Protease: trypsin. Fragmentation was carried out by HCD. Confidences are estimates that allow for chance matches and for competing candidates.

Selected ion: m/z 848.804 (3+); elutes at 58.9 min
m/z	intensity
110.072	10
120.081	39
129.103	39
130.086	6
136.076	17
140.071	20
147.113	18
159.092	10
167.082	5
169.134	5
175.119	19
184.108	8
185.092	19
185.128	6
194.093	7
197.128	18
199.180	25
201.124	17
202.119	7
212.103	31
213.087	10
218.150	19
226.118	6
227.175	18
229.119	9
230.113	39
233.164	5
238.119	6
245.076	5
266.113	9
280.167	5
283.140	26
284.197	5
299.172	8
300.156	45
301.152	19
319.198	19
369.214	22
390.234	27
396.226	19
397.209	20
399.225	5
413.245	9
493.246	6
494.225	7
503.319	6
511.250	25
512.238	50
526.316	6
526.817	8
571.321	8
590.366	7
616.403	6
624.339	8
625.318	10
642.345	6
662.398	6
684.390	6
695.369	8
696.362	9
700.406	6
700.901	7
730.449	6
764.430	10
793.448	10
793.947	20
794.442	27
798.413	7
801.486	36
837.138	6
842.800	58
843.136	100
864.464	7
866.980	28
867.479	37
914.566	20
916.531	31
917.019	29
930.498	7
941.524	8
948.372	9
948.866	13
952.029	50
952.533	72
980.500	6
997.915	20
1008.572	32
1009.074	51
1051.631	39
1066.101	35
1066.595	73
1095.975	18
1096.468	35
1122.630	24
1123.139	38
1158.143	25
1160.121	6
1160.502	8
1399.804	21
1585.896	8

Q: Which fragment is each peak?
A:
imm(H) 110.072
imm(F) 120.081
y1-H2O 129.103
y1-NH3 130.086
imm(Y) 136.076
y1 147.113
imm(W) 159.092
int AL 185.128
int LL-CO 199.180
y2-NH3 201.124
a2 202.119
b2-H2O 212.103
b2-NH3 213.087
y2 218.150
int LL 227.175
int LD 229.119
b2 230.113
b3-H2O 283.140
int IAV 284.197
int IAN 299.172
int ALD 300.156
b3 301.152
y3 319.198
y4 390.234
b4-H2O 396.226
b4-NH3 397.209
int DIAV 399.225
y5 503.319
b5-H2O 511.250
b5-NH3 512.238
y10++ 526.316
y10++ 13C 526.817
y11++ 590.366
y6 616.403
b6-H2O 624.339
b6-NH3 625.318
b6 642.345
b7-H2O 695.369
b7-NH3 696.362
y13++ 700.406
y13++ 13C 700.901
y7 730.449
y14++ 793.448
b8-H2O 794.442
y8 801.486
precursor-H2O+++ 842.800
precursor-NH3+++ 843.136
y15++ 866.980
y15++ 13C 867.479
y9 914.566
y17++ 952.029
y17++ 13C 952.533
y18++ 1008.572
y18++ 13C 1009.074
y10 1051.631
y19++ 1066.101
y19++ 13C 1066.595
y20++ 1122.630
y20++ 13C 1123.139
y21++ 1158.143
y13 1399.804
y14 1585.896

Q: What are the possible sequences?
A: QTALDIAVFWGYKHIANLLATAK [99%]

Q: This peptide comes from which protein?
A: NAD-capped RNA hydrolase NUDT12 (NUDT12, Q9BQG2), residues 80 to 102.

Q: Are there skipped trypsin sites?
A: 1 left uncut: after K13.